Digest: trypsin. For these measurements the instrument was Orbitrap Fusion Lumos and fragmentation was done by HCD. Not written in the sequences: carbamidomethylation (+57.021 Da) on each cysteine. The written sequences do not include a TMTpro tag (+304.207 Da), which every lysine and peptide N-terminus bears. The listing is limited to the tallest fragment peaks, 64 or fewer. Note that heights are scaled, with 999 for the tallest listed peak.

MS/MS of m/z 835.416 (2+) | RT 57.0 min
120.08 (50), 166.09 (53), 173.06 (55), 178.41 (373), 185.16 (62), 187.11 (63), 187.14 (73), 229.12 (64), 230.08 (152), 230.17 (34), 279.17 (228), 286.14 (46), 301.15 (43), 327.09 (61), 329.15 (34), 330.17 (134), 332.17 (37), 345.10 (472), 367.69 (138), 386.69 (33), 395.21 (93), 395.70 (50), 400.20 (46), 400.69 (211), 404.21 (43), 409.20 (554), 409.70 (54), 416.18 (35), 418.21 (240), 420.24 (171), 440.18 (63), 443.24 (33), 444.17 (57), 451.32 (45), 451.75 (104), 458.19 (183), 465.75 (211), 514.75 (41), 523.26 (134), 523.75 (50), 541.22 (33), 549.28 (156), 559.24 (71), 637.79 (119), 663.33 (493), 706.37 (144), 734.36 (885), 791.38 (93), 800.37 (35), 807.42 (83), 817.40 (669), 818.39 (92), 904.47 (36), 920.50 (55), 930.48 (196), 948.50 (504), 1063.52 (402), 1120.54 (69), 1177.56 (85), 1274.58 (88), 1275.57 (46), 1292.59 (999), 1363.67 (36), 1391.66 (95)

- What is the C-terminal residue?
  Phenylalanine, i.e. F.

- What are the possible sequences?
  * DENATLDGGDVLF - confident

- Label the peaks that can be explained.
  166.09 is y1, 279.17 is y2, 420.24 is b1, 549.28 is b2, 663.33 is b3, 734.36 is b4, 948.50 is b6, 1063.52 is b7, 1120.54 is b8, 1177.56 is b9, 1292.59 is b10, 1391.66 is b11, 817.40 is b5-H2O, 818.39 is b5-NH3, 930.48 is b6-H2O, 1274.58 is b10-H2O, 1275.57 is b10-NH3, 706.37 is a4, 920.50 is a6, 1363.67 is a11, 173.06 is internal DG, 229.12 is internal LD, 230.08 is internal DGG, 286.14 is internal LDG, 329.15 is internal GGDV, 330.17 is internal TLD, 345.10 is internal DGGD, 416.18 is internal ENAT, 120.08 is immonium F

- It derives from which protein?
  N(G),N(G)-dimethylarginine dimethylaminohydrolase 1 (DDAH1, O94760), residues 121 to 133.

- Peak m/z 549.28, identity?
  mz=549.28; ion=b2; description=the first 2 residues (DE), charge 1+

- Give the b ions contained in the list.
  b1, b2, b3, b4, b6, b7, b8, b9, b10 and b11.